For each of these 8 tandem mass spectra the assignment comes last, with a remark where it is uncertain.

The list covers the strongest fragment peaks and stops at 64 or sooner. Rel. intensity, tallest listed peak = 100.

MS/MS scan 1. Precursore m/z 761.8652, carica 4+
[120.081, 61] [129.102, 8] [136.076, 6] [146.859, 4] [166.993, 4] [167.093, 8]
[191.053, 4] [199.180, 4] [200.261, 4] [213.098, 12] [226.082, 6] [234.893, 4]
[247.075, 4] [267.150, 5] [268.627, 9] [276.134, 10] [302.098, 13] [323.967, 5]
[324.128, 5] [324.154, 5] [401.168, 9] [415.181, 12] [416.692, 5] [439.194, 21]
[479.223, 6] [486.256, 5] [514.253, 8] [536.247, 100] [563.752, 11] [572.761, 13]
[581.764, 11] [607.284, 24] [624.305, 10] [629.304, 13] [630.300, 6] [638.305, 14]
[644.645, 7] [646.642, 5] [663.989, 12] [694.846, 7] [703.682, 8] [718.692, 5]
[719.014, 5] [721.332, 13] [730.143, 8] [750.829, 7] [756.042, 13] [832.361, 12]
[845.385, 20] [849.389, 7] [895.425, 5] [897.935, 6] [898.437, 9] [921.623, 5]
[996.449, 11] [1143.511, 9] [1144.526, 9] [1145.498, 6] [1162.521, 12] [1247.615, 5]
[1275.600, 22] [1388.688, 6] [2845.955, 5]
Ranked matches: {"MDDGQVRTASTIIADDVIFFQNAPPEH[+57.0215]": "likely, 75%"}
Annotation: F immonium = 120.081; y1 = 213.098; b2 = 247.075; y4(2+) = 268.627; internal FQ = 276.134; internal ADD = 302.098; y2-H2O = 324.128; internal PPE = 324.154; internal ADDV = 401.168; internal IADD = 415.181; y3 = 439.194; y4 = 536.247; y9-NH3(2+) = 563.752; b11-H2O(2+) = 572.761; b11(2+) = 581.764; y5 = 607.284; b12-H2O(2+) = 629.304; b12(2+) = 638.305; b13(2+) = 694.846; y6 = 721.332; y7-NH3 = 832.361; b16(2+) = 845.385; y7 = 849.389; y8 = 996.449; y9 = 1143.511; b11-NH3 = 1145.498; b11 = 1162.521; b12 = 1275.600; b13 = 1388.688

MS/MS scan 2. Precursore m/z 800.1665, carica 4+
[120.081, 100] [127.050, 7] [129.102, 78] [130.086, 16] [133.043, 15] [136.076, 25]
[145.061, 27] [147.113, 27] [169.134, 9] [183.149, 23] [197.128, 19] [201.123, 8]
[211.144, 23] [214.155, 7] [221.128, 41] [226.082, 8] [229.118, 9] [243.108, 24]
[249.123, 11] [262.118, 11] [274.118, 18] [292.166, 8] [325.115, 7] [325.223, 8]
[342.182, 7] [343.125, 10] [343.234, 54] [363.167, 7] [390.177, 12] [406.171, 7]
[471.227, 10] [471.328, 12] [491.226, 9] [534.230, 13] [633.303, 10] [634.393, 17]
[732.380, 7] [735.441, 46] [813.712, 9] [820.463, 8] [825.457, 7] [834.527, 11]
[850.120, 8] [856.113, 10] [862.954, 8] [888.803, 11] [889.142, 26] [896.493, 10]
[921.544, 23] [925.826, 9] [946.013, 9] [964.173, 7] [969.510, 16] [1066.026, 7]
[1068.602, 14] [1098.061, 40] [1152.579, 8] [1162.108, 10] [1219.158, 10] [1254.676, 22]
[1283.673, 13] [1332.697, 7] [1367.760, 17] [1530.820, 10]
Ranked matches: {"[+43.0058]-TFNQVEIKPEMIGHYLGEFSVTYKPVK": "probable, 85%"}
Modifications: carbamylation on the N-terminus; Elemental formula: C148H225N35O42S; Calculated monoisotopic mass: 3196.6267 Da; Share of listed intensity explained: 72%; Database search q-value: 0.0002; Residues the ladder does not order: E6-I7, P9-I12, G13-H14, G17-E18, S20-V21, P25-V26
Annotation: F immonium = 120.081; y1-H2O = 129.102; y1-NH3 = 130.086; Y immonium = 136.076; b1 = 145.061; y1 = 147.113; internal PV-CO = 169.134; internal PV = 197.128; internal VT = 201.123; internal VE = 229.118; internal NQ = 243.108; internal FN = 262.118; b2-H2O = 274.118; internal YK = 292.166; y3-H2O = 325.223; y3 = 343.234; internal FNQ = 390.177; b3 = 406.171; internal PEMI = 471.227; y4 = 471.328; b4 = 534.230; b5 = 633.303; y5 = 634.393; y19(3+) = 732.380; y6 = 735.441; y15(2+) = 862.954; y23(3+) = 888.803; y23(3+) M+1 = 889.142; y8 = 921.544; y25(3+) = 969.510; y9 = 1068.602; y19(2+) = 1098.061; y20(2+) = 1162.108; y11 = 1254.676; y23(2+) = 1332.697; y12 = 1367.760; y13 = 1530.820

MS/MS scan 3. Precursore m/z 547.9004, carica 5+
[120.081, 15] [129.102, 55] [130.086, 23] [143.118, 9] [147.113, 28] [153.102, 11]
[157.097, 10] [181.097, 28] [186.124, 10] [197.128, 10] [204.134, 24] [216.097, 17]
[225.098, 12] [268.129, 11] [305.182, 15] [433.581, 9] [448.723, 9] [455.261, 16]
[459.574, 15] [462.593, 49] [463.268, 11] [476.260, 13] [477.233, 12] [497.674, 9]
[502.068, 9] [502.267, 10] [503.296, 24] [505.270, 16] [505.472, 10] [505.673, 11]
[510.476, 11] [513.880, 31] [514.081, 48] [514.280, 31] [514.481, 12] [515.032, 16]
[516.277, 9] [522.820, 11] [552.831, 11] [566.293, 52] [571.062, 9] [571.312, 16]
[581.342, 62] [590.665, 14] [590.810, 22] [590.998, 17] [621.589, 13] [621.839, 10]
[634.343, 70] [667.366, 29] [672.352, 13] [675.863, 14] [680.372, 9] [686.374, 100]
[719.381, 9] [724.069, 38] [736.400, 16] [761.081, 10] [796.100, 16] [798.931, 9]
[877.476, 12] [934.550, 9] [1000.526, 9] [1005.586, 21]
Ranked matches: {"GLT[-18.0106]PSQIGVMLRDSHGVAQVRFVTGK": "unlikely, 30%", "GLTPS[-18.0106]QIGVMLRDSHGVAQVRFVTGK": "unlikely, 20%", "GLTPSQIGVMLRD[-18.0106]SHGVAQVRFVTGK": "unlikely, 20%", "GLTPSQIGVMLRDS[-18.0106]HGVAQVRFVTGK": "unlikely, 10%"}
Annotation (top candidate): F immonium = 120.081; y1-H2O = 129.102; y1-NH3 = 130.086; a2 = 143.118; y1 = 147.113; b2-H2O = 153.102; internal GV = 157.097; internal T[-18.0106]P = 181.097; y2-H2O = 186.124; internal LT[-18.0106] = 197.128; y2 = 204.134; internal SQ = 216.097; internal SH = 225.098; internal T[-18.0106]PS = 268.129; y3 = 305.182; y12(3+) = 433.581; y13(3+) = 462.593; y9(2+) = 503.296; y24(5+) = 513.880; y24(5+) M+1 = 514.081; y24(5+) M+2 = 514.280; y24(5+) M+3 = 514.481; y10(2+) = 552.831; b6 = 566.293; y11(2+) = 581.342; y16(3+) = 590.665; y16(3+) M+1 = 590.998; y17(3+) = 634.343; y18(3+) = 667.366; b13(2+) = 675.863; y19(3+) = 686.374; b14(2+) = 719.381; y20(3+) = 724.069; b8 = 736.400; y8 = 934.550; y9 = 1005.586

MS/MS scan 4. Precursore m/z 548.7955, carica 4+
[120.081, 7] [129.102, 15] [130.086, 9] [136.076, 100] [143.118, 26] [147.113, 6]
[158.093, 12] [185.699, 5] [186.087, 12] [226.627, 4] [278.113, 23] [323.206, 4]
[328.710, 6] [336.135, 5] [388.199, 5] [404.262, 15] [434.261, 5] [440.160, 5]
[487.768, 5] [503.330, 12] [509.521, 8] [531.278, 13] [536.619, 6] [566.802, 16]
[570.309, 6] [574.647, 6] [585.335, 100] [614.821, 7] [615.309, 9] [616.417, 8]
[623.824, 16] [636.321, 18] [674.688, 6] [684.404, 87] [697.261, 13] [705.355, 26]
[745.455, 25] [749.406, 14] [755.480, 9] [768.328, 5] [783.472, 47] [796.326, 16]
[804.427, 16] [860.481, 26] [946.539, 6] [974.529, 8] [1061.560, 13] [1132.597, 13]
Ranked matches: {"SRIIDVVYNASNN[+0.9840]ELVRTK": "probable, 95%", "SRIIDVVYNASN[+0.9840]NELVRTK": "unlikely, 5%"}
Modifications: deamidation on N13; Elemental formula: C94H158N28O32; Calculated monoisotopic mass: 2191.1597 Da; Share of listed intensity explained: 80%; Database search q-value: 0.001; Residues the ladder does not order: S1-D5, R17-T18
Annotation (top candidate): y1-H2O = 129.102; y1-NH3 = 130.086; Y immonium = 136.076; y1 = 147.113; internal NA-CO = 158.093; internal NA = 186.087; internal YN = 278.113; y3 = 404.262; y8(2+) = 487.768; y4 = 503.330; y9(2+) = 531.278; y14(3+) = 536.619; y10(2+) = 566.802; b5 = 585.335; y11-H2O(2+) = 614.821; y11-NH3(2+) = 615.309; y5 = 616.417; y11(2+) = 623.824; b6 = 684.404; y12(2+) = 705.355; y6 = 745.455; a7 = 755.480; b7 = 783.472; y14(2+) = 804.427; y7 = 860.481; b8 = 946.539; y8 = 974.529; y9 = 1061.560; y10 = 1132.597

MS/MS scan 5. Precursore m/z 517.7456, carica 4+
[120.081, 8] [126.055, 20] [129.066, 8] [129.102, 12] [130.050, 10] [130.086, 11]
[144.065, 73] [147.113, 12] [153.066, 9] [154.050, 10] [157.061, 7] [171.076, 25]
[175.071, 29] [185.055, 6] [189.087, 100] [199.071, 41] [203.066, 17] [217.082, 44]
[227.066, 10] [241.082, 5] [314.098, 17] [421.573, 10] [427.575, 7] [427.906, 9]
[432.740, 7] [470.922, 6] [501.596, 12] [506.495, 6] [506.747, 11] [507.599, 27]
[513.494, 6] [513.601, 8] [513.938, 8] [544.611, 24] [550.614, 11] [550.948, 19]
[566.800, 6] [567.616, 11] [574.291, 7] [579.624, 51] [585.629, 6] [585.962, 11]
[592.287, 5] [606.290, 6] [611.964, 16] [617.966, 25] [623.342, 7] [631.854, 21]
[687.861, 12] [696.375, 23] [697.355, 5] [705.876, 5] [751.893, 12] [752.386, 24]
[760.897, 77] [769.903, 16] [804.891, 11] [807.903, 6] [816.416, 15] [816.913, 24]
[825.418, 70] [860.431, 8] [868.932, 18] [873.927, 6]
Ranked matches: {"DTDSEEEIREAFRVFD[-18.0106]K": "likely, 70%", "DTDSEEEIRE[-18.0106]AFRVFDK": "unlikely, 10%"}
Annotation (top candidate): F immonium = 120.081; y1-H2O = 129.102; y1-NH3 = 130.086; y1 = 147.113; internal DS-CO = 175.071; internal DS-H2O = 185.055; a2 = 189.087; b2-H2O = 199.071; internal DS = 203.066; b2 = 217.082; b3-H2O = 314.098; y10(3+) = 421.573; y7(2+) = 432.740; y12(3+) = 507.599; precursor-NH3(4+) = 513.494; y13(3+) = 550.614; y13(3+) M+1 = 550.948; y9-NH3(2+) = 566.800; y14(3+) = 579.624; y15(3+) = 617.966; y10-NH3(2+) = 623.342; y10(2+) = 631.854; y11-NH3(2+) = 687.861; y11(2+) = 696.375; y12-H2O(2+) = 751.893; y12-NH3(2+) = 752.386; y12(2+) = 760.897; y13-H2O(2+) = 816.416; y13-H2O(2+) M+1 = 816.913; y13(2+) = 825.418; y14(2+) = 868.932

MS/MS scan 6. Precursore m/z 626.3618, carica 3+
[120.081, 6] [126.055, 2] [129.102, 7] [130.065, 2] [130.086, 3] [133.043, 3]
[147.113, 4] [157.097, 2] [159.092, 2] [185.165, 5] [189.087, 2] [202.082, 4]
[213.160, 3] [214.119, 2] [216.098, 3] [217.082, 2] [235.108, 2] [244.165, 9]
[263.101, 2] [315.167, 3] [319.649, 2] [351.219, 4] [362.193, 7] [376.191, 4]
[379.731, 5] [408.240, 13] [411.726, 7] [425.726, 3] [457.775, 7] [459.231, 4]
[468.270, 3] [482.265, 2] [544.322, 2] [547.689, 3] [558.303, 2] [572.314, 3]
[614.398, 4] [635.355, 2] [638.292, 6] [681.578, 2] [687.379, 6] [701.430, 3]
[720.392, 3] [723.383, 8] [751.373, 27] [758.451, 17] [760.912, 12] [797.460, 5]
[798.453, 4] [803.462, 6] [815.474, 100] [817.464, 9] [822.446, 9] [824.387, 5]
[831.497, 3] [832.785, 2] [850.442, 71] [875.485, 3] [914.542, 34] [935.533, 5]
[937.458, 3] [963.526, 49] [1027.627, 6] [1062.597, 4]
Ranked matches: {"SQIH[+57.0215]DIVLVGGSTRIPK": "unlikely, 30%", "SQIHD[+57.0215]IVLVGGSTRIPK": "unlikely, 5%"}
Annotation (top candidate): y1-H2O = 129.102; y1-NH3 = 130.086; y1 = 147.113; internal VG = 157.097; internal IV-CO = 185.165; internal ST = 189.087; internal GGS = 202.082; internal IV = 213.160; internal VGG = 214.119; b2 = 216.098; y2 = 244.165; b5(2+) = 319.649; y6(2+) = 351.219; b6(2+) = 376.191; y7(2+) = 379.731; y8(2+) = 408.240; b7(2+) = 425.726; y9(2+) = 457.775; b8(2+) = 482.265; y5 = 614.398; b5 = 638.292; y6 = 701.430; a6 = 723.383; b6 = 751.373; y7 = 758.451; b14(2+) = 760.912; y8-H2O = 797.460; y8-NH3 = 798.453; y8 = 815.474; a7 = 822.446; y15(2+) = 831.497; b7 = 850.442; y9 = 914.542; a8 = 935.533; b8 = 963.526; y10 = 1027.627; b9 = 1062.597

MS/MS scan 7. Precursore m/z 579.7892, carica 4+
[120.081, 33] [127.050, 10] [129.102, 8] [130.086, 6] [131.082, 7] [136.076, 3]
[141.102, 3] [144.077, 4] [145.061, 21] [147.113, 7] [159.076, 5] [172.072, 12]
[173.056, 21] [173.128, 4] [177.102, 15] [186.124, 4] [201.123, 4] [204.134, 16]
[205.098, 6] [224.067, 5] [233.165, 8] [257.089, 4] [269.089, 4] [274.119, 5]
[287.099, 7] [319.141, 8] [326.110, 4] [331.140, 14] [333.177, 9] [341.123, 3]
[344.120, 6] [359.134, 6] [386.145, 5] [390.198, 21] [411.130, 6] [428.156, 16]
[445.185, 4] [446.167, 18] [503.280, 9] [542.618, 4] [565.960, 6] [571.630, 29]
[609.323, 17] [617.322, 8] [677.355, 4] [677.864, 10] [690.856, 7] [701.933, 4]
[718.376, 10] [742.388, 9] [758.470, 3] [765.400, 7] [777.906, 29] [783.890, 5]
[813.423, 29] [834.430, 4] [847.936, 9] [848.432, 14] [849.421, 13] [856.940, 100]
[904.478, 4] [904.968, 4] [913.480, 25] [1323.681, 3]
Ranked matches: {"DGNGFISAAELRHVMTNLGE[+57.0215]K": "likely, 75%"}
Annotation: F immonium = 120.081; y1-H2O = 129.102; y1-NH3 = 130.086; internal SA-CO = 131.082; internal GN-CO = 144.077; a2 = 145.061; y1 = 147.113; internal SA = 159.076; internal GN = 172.072; b2 = 173.056; internal IS-CO = 173.128; internal GF-CO = 177.102; internal IS = 201.123; internal GF = 205.098; b3-H2O = 269.089; b3 = 287.099; internal NGF = 319.141; b4-H2O = 326.110; y2 = 333.177; b4 = 344.120; y3 = 390.198; y4 = 503.280; y14(3+) = 542.618; y15(3+) = 571.630; y16(3+) = 609.323; y5 = 617.322; y18(3+) = 677.355; y11(2+) = 677.864; y6 = 718.376; y12(2+) = 742.388; y13(2+) = 777.906; y14(2+) = 813.423; y15-H2O(2+) = 847.936; y15-NH3(2+) = 848.432; y7 = 849.421; y15(2+) = 856.940; y16-H2O(2+) = 904.478; y16-NH3(2+) = 904.968; y16(2+) = 913.480

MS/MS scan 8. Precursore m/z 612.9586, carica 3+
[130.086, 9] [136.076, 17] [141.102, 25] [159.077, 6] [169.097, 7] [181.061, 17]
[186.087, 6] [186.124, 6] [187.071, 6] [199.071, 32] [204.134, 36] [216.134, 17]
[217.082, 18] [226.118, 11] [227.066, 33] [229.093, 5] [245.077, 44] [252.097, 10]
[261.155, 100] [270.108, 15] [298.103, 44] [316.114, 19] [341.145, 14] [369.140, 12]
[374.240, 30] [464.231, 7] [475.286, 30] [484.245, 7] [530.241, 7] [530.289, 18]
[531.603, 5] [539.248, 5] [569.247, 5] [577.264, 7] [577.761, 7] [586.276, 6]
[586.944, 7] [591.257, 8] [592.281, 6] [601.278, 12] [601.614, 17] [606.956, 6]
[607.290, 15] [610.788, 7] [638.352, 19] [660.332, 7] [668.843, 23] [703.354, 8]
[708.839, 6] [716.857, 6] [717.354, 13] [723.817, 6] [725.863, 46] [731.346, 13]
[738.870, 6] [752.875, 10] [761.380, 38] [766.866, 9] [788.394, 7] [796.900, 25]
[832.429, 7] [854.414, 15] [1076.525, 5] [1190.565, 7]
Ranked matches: no reliable match

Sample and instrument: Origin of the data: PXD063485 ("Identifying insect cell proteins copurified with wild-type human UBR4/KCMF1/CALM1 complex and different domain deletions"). This sample is of Trichoplusia ni origin. The sample: strain: High Five cells; material: purified recombinant human UBR4/KCMF1/CALM1 complex with copurified insect proteins; extract: HisTrap affinity and size-exclusion purification. Protein cleavage by trypsin. How were the spectra acquired? On Orbitrap Exploris 480, using HCD.